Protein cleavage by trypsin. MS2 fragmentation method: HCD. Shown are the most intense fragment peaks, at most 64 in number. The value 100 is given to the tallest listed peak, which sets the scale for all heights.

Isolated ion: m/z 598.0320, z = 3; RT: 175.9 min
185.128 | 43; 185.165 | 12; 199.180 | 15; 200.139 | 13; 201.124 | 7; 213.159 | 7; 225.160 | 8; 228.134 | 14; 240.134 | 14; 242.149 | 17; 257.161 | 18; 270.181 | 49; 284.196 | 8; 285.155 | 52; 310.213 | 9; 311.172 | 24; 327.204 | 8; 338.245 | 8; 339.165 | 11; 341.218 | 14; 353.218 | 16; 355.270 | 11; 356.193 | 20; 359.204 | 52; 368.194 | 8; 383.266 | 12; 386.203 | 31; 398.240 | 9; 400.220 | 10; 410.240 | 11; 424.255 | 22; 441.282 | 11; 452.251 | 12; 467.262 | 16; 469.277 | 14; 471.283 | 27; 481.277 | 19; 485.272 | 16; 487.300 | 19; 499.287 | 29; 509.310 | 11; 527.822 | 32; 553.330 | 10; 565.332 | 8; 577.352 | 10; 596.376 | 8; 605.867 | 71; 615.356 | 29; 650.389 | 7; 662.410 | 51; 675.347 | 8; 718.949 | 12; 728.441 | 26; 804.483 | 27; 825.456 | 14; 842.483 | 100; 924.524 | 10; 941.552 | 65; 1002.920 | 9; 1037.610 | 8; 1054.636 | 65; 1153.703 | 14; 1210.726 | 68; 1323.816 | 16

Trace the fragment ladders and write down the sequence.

The neutral mass calculated from the precursor m/z 598.0320 and charge 3+ is 1791.074 Da.

y ladder from the C-terminus, baseline water + proton = 19.018:
y 359.204: +340.186 = a gap, left open
y 487.300: +128.096 = K
y 615.356: +128.056 = Q
y 728.441: +113.085 = L/I
y 842.483: +114.042 = N
y 941.552: +99.069 = V
y 1054.636: +113.084 = L/I
y 1153.703: +99.067 = V
y 1210.726: +57.023 = G
y 1323.816: +113.090 = L/I
Mass difference, last y ion to MH+: 468.27 = a gap, left open

b ladder, read from the N-terminal end, beginning with a proton (1.007):
b2 185.128: +184.121 = a gap, perhaps A + L/I
b3 242.149: +57.021 = G
b4 356.193: +114.044 = N
b5 469.277: +113.084 = L/I

So far the sequence reads [gap 184.121]GNLLGVLVNLQK[gap 340.186], with masses in place of the unread parts. Mass does not tell L from I, so L stands for either.

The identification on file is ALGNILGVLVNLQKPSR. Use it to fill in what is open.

- AL: calculated 184.121, observed 184.121
- PSR: calculated 340.186, observed 340.186
The whole peptide comes to 1791.073 Da, against 1791.074 measured.

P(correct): 99%
Matched peaks:
y3 +PSR	359.20
y4 +K	487.30
y5 +Q	615.36
y6 +L	728.44
y7 +N	842.48
y8 +V	941.55
y8 2+	471.28
y9 +L	1054.64
y9 2+	527.82
y10 +V	1153.70
y10 2+	577.35
y11 +G	1210.73
y11 2+	605.87
y12 +L	1323.82
y12 2+	662.41
y13 2+ +I	718.95
y15 2+ +GN	804.48
b2 +AL	185.13
b3 +G	242.15
b4 +N	356.19
b5 +I	469.28
y7-NH3	825.46
y8-NH3	924.52
y9-NH3	1037.61
b4-NH3	339.17
b5-NH3	452.25
b6-NH3	565.33
a5	441.28
internal-VL-CO	185.17
internal-NI-CO	200.14
internal-VL	213.16
internal-NI	228.13
internal-QK	257.16
internal-LGV	270.18
internal-ILG	284.20
internal-LGN	285.16
internal-LVN	327.20
internal-NIL	341.22
internal-ILGV	383.27
internal-LGNI	398.24